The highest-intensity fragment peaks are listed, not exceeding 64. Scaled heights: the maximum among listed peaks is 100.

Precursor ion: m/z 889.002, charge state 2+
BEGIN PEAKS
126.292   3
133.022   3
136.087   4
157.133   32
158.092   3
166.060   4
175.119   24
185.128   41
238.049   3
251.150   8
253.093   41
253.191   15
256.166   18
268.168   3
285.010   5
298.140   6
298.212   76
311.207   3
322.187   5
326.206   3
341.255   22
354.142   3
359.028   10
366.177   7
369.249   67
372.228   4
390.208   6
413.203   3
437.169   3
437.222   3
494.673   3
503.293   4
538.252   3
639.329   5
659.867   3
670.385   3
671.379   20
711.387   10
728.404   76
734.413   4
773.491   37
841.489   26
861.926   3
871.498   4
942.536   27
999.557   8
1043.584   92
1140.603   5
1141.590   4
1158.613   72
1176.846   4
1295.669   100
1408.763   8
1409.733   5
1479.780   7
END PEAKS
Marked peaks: y(1)+ at 175.119, y(4)+ at 390.208, y(5)+ at 503.293, y(7)+ at 671.379, y(8)+ at 728.404, y(9)+ at 841.489, y(10)+ at 942.536, y(11)+ at 1043.584, y(12)+ at 1158.613, y(13)+ at 1295.669, y(14)+ at 1408.763, y(15)+ at 1479.780, b(2)+ at 185.128, b(3)+ at 298.212, b(4)+ at 369.249, b(7)+ at 734.413, y(1)-NH3+ at 158.092, y(12)-H2O+ at 1140.603, y(12)-NH3+ at 1141.590, y(13)-H2O++ at 639.329, a(2)+ at 157.133, a(4)+ at 341.255, int. IH at 251.150, int. HD at 253.093, int. AIH at 322.187, int. HDT at 354.142, int. IHD at 366.177
Possible identities:
1. AIIAIHDTTIGPALGGTR (favoured)
2. AIIAIHDTTLGPALGGTR (outside chance)
These differ only by I and L, which have the same mass.
Neutral mass: 1775.989 Da

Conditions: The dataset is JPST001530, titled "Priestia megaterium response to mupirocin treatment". organism=Priestia megaterium NBRC 15308 = ATCC 14581. Experimental condition: strain: NBRC 15308 (ATCC 14581). Peptides were generated by digestion with trypsin. Instrument: Q Exactive.